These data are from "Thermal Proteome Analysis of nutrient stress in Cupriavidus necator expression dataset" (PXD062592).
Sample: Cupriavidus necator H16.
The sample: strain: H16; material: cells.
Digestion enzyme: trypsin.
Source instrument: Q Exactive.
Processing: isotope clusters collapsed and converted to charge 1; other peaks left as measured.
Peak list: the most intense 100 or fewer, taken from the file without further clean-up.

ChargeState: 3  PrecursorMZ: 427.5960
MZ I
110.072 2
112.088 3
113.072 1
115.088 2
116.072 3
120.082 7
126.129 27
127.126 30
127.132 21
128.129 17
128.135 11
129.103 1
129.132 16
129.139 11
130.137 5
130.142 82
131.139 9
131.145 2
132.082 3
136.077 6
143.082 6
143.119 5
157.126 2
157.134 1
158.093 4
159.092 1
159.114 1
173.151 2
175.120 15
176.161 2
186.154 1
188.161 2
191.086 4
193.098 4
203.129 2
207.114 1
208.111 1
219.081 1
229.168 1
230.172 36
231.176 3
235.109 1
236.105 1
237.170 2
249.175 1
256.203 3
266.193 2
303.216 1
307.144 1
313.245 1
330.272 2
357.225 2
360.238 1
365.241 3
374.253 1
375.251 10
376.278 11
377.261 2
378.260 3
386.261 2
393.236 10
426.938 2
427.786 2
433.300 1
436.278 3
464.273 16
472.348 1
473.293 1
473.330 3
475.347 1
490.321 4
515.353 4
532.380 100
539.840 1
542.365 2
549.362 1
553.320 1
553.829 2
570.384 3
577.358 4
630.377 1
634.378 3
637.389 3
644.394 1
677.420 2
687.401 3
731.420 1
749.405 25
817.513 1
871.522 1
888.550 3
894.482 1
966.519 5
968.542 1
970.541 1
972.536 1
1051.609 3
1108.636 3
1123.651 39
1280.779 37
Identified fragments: 175.120 is y1 +R; 532.380 is y2 +K(+229.16); 817.513 is y5 +LGD; 888.550 is y6 +A; 393.236 is b1 +(+229.16)-Y; 464.273 is b2 +A; 577.358 is b3 +L; 634.378 is b4 +G; 749.405 is b5 +D; 158.093 is y1-17; 515.353 is y2-17; 630.377 is y3-17; 687.401 is y4-17; 871.522 is y6-17; 365.241 is a1; 436.278 is a2; 549.362 is a3; 1280.779 is p; 473.293 is int. DK(+229.16); 112.088 is immonium R-17; 136.077 is immonium Y; 230.172 is tag ion; 126.129 is reporter ion; 127.126 is reporter ion; 127.132 is reporter ion; 128.129 is reporter ion; 128.135 is reporter ion; 129.132 is reporter ion; 129.139 is reporter ion; 130.137 is reporter ion; 130.142 is reporter ion; 131.139 is reporter ion; 131.145 is reporter ion; 231.176 is tag ion 13C
Rank 1: (+229.16)-YALGDK(+229.16)R (near certain)
Elemental formula: C52[13C]8H99N13[15N]2O15
Precursor error: +0.6 ppm
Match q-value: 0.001
Order taken from the database: none